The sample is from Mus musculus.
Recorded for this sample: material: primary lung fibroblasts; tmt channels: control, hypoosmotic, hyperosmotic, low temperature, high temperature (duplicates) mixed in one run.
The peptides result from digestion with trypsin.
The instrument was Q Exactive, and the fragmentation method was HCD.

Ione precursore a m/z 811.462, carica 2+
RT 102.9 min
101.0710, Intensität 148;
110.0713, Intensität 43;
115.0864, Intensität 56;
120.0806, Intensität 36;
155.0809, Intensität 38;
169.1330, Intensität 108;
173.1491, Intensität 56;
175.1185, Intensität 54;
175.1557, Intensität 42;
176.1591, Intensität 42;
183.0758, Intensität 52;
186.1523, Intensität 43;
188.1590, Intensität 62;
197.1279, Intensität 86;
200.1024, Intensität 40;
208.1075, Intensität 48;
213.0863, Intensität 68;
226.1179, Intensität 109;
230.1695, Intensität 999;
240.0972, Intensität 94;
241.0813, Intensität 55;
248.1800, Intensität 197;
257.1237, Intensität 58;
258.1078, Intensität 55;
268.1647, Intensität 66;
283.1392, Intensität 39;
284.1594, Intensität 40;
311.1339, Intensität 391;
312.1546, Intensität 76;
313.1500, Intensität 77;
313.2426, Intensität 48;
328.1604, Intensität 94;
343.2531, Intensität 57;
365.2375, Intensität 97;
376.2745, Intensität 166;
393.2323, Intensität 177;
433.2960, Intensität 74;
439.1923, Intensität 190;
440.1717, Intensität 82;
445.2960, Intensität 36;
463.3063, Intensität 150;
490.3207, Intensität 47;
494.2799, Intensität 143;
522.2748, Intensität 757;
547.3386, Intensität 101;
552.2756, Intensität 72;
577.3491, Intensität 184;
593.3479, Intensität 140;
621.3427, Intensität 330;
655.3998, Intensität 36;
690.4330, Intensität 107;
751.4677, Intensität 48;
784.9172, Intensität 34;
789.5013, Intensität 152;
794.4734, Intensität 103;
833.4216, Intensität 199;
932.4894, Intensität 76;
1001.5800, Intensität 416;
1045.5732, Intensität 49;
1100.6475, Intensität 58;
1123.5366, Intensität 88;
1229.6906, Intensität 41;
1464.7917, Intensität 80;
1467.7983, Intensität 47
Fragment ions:
ion	m/z
cleaved tag	230.1695
b(2)	522.2748
y(7)	1001.5800
b(3)	621.3427
b(5)	833.4216
y(3)	577.3491
b(1)	393.2323
y(1)	376.2745
y(5)	789.5013
y(2)	463.3063
a(2)	494.2799
a(3)	593.3479
internal VP-CO	169.1330
y(4)	690.4330
a(1)	365.2375
internal VP	197.1279
internal VPD	312.1546
b(6)	932.4894
internal PD	213.0863
y(8)	1100.6475
b(7)	1045.5732
y(9)	1229.6906
y(2)-H2O	445.2960
Sequence: (tmt)-YEVPDVINSK(tmt)
Match confidence: very strong
Modifications: a TMT 6/10/11-plex tag on the N-terminus and a TMT 6/10/11-plex tag on K10 | Chemical formula: C68[13C]8H122N14[15N]2O22 | Theoretical neutral mass: 1620.9129 Da | Matched intensity: 59% | Bonds covered: 8 of 9 | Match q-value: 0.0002 | Order not fixed by the main ion series: P4-D5